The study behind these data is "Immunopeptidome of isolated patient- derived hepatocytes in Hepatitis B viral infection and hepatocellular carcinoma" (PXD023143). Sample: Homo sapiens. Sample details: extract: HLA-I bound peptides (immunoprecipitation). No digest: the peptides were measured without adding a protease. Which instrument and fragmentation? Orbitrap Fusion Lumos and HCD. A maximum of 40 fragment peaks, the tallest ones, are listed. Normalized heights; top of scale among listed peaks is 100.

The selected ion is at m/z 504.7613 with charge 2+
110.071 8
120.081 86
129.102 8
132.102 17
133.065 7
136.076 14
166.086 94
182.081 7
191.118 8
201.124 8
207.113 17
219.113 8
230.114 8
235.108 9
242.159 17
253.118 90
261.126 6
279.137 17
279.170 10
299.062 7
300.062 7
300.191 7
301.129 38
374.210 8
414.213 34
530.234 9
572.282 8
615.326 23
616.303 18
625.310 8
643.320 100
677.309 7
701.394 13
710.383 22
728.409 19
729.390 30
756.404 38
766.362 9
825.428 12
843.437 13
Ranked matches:
#1 YHITGAISF (0.99)
Elemental formula: C48H69N11O13
Theoretical neutral mass: 1007.5076 Da
Share of listed intensity explained: 70%
Bond coverage: 6 of 8
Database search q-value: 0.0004
Organism: Homo sapiens
Precursor neutral mass: 1007.508 Da
Peaks accounted for: 166.09 [y1+], 253.12 [y2+], 301.13 [b2+], 414.21 [b3+], 572.28 [b5+], 643.32 [b6+], 756.40 [b7+], 843.44 [b8+], 235.11 [y2-H2O+], 625.31 [b6-H2O+], 825.43 [b8-H2O+], 615.33 [a6+], 728.41 [a7+], 201.12 [IS internal], 230.11 [TGA internal], 110.07 [immonium H], 120.08 [immonium F], 136.08 [immonium Y]